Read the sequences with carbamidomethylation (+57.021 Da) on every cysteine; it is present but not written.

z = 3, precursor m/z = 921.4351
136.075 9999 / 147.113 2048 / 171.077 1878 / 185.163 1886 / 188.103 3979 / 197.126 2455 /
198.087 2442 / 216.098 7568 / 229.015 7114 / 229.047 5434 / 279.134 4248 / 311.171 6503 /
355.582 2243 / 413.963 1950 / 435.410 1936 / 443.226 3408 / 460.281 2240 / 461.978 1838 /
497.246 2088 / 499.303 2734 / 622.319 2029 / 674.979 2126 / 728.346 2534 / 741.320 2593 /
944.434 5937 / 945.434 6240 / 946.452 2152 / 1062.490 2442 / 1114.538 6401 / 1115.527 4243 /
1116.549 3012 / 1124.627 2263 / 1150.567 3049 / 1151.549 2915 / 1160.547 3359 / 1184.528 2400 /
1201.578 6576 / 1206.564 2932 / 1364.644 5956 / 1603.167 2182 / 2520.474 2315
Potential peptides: {"NTLNPVWN(deam)EDLTYSGITDDDITHK": "favoured, 80%", "NTLNPVWNEDLTYSGITDDDITHK at M+1": "outside chance, 5%", "other": "outside chance, 15%"}
Organism: Homo sapiens; Precursor neutral mass: 2761.283 Da
What each peak is under the best match:
136.075 imm. Y
147.113 y1
188.103 a2
198.087 b2-H2O
216.098 b2
311.171 b3-H2O
443.226 b4
622.319 b6-NH3
728.346 y6
944.434 y8
945.434 y8 iso1
1062.490 y18^2
1114.538 y10
1151.549 y20-H2O^2
1160.547 y20^2
1184.528 b10
1201.578 y11
1364.644 y12

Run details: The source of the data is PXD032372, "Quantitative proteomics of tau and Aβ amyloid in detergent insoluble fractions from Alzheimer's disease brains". Source organism: Homo sapiens. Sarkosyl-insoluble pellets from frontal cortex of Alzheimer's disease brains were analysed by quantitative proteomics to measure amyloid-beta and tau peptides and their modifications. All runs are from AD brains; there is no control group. Experimental condition: material: frontal cortex; clinical group: Alzheimer's disease. Protease used: trypsin. The peptide ions were fragmented by HCD; the mass spectrometer was Orbitrap Eclipse.